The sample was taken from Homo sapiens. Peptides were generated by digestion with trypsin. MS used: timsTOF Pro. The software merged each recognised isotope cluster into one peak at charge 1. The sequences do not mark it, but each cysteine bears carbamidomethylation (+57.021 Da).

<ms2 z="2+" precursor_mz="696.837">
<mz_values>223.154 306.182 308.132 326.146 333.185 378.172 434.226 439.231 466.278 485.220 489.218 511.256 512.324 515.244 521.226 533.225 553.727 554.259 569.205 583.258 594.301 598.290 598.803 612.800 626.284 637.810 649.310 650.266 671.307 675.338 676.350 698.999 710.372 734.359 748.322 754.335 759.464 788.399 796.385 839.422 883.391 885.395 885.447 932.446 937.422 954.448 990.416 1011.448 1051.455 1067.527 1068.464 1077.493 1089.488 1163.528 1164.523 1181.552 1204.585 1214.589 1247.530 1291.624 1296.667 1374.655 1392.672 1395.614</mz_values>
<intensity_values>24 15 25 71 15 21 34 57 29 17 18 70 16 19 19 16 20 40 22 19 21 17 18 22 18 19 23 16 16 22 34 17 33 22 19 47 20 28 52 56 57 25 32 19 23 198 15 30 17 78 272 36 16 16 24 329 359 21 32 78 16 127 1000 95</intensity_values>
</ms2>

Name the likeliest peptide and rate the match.
TSHIDELYESAK
Probability correct: 99%
Alternatives: none

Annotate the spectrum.
m/z 434.226: y4
m/z 710.372: y6
m/z 839.422: y7
m/z 954.448: y8
m/z 1067.527: y9
m/z 1204.585: y10
m/z 1291.624: y11
m/z 326.146: b3
m/z 439.231: b4
m/z 554.259: b5
m/z 796.385: b7
m/z 937.422: y8-NH3
m/z 637.810: y11-NH3^2+
m/z 308.132: b3-H2O
m/z 1392.672: precursor
m/z 521.226: internal DELY

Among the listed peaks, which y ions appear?
y4, y6, y7, y8, y9, y10 and y11.

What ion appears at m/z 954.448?
m/z 954.448 = y8; the last 8 residues (DELYESAK), charge 1+.